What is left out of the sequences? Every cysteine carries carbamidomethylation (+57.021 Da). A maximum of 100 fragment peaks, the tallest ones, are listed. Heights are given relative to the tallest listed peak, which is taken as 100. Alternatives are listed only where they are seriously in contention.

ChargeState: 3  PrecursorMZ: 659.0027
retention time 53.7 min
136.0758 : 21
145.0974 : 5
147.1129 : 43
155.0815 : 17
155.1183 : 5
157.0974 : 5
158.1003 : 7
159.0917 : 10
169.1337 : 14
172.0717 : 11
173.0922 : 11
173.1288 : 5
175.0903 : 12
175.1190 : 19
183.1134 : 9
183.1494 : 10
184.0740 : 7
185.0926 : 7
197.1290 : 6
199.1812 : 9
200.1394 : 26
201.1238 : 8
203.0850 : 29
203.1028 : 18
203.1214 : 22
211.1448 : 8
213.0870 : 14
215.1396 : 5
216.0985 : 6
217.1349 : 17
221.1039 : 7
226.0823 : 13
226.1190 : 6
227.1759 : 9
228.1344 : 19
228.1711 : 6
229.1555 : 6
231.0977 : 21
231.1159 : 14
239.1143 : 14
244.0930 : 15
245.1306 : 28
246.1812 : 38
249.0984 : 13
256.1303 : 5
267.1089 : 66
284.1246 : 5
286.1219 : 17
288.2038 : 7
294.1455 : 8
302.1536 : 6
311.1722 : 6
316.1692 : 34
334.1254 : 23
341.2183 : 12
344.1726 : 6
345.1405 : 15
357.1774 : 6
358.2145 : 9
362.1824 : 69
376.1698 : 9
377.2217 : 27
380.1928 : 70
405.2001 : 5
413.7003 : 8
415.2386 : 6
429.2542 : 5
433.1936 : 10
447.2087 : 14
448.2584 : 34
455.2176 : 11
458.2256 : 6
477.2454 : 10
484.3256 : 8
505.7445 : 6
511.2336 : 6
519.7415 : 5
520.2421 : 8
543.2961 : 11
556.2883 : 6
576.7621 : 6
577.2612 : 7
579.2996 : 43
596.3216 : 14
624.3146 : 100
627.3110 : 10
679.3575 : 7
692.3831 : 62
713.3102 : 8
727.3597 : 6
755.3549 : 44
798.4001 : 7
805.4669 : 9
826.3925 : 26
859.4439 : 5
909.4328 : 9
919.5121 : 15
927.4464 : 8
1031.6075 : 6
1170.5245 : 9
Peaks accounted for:
y1: 147.1129
y2: 246.1812
y3: 377.2217
y4: 448.2584
y5: 579.2996
y6: 692.3831
y7: 805.4669
y8: 919.5121
y14²⁺: 798.4001
b2: 267.1089
b3: 380.1928
b4: 477.2454
b5: 624.3146
b6: 755.3549
b7: 826.3925
b7²⁺: 413.7003
b8: 927.4464
b10: 1170.5245
y2-H2O: 228.1711
y2-NH3: 229.1555
b2-H2O: 249.0984
b3-H2O: 362.1824
b8-H2O: 909.4328
b8-H2O²⁺: 455.2176
b9-H2O²⁺: 519.7415
b10-H2O²⁺: 576.7621
a2: 239.1143
a5: 596.3216
a6: 727.3597
internal AT-CO: 145.0974
internal AT-H2O: 155.0815
internal AT: 173.0922
internal MA-CO: 175.0903
internal LP-CO: 183.1494
internal II-CO: 199.1812
internal NI-CO: 200.1394
internal MA: 203.0850
internal TE-CO: 203.1028
internal MV-CO: 203.1214
internal LP: 211.1448
internal TE-H2O: 213.0870
internal EN-CO: 216.0985
internal PF-CO: 217.1349
internal EN-H2O: 226.0823
internal II: 227.1759
internal NI: 228.1344
internal TE: 231.0977
internal MV: 231.1159
internal EN: 244.0930
internal PF: 245.1306
internal AMV: 302.1536
internal IMA: 316.1692
internal MAM: 334.1254
internal NII: 341.2183
internal TEN: 345.1405
internal ENI: 357.1774
internal LPF: 358.2145
internal PFM: 376.1698
internal IIMA: 429.2542
internal MAMV: 433.1936
internal PFMA: 447.2087
internal TENI: 458.2256
b10-H2O²⁺ M+1: 577.2612
Plausible peptides:
1) HELPFMATENIIMAMVK (prob. 99%)
Calculated mass: 1973.9777 Da | Precursor mass error: +4.3 ppm | Intensity explained: 81% | Bond coverage: 15 of 16 | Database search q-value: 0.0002 | Precursor neutral mass: 1973.986 Da

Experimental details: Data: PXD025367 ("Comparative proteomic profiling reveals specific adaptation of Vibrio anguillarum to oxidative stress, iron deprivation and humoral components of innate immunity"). Peptides were generated by digestion with trypsin. MS/MS on Q Exactive, fragmentation by HCD.